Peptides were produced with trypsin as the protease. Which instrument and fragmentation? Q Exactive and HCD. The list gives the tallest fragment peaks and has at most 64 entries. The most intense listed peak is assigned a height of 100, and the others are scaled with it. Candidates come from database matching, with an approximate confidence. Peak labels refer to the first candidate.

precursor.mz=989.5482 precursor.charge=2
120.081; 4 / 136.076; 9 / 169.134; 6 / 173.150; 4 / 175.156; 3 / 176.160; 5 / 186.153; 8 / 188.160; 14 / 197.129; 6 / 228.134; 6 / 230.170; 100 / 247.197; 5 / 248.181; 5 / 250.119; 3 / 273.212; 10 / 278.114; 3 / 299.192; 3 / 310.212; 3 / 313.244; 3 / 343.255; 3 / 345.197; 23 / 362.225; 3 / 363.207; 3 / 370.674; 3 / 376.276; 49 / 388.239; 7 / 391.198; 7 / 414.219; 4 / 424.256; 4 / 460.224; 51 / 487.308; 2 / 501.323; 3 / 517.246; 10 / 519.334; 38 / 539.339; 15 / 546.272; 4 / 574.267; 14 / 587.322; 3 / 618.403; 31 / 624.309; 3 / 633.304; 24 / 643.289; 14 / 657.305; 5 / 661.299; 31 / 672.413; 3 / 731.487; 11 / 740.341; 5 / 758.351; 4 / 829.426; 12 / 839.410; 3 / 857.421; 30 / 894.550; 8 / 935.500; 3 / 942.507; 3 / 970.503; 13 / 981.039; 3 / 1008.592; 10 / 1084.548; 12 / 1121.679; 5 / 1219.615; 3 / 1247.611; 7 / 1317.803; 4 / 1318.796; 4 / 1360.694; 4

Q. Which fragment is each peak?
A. 376.276 [y1 +K[TMT6plex]]; 519.334 [y2 +E[Methyl]]; 618.403 [y3 +V]; 731.487 [y4 +I]; 894.550 [y5 +Y]; 1008.592 [y6 +N]; 1121.679 [y7 +I]; 1317.803 [y9 +PV]; 345.197 [b1 +[TMT6plex]-D]; 460.224 [b2 +D]; 517.246 [b3 +G]; 574.267 [b4 +G]; 661.299 [b5 +S]; 758.351 [b6 +P]; 857.421 [b7 +V]; 970.503 [b8 +I]; 1084.548 [b9 +N]; 1247.611 [b10 +Y]; 1360.694 [b11 +I]; 501.323 [y2-H2O]; 643.289 [b5-H2O]; 740.341 [b6-H2O]; 839.410 [b7-H2O]; 546.272 [a4]; 633.304 [a5]; 829.426 [a7]; 942.507 [a8]; 1219.615 [a10]; 981.039 [parent-NH3^2+]; 169.134 [PV-CO internal]; 197.129 [PV internal]; 228.134 [IN internal]; 250.119 [NY-CO internal]; 278.114 [NY internal]; 310.212 [PVI internal]; 391.198 [INY internal]; 424.256 [PVIN internal]; 587.322 [PVINY internal]; 136.076 [imm(Y)]; 230.170 [tag ion]; 1318.796 [y9 iso1]

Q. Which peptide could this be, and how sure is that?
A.
#1 [TMT6plex]-DDGGSPVINYIVE[Methyl]K[TMT6plex] (confidence 0.90)

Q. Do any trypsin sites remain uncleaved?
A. Missed cleavages: none.

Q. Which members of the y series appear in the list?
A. y1, y2, y3, y4, y5, y6, y7 and y9.

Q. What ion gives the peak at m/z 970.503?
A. The ion b8 gives the peak at m/z 970.503; it corresponds to the first 8 residues (DDGGSPVI), charge 1+.

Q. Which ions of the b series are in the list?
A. b1, b2, b3, b4, b5, b6, b7, b8, b9, b10 and b11.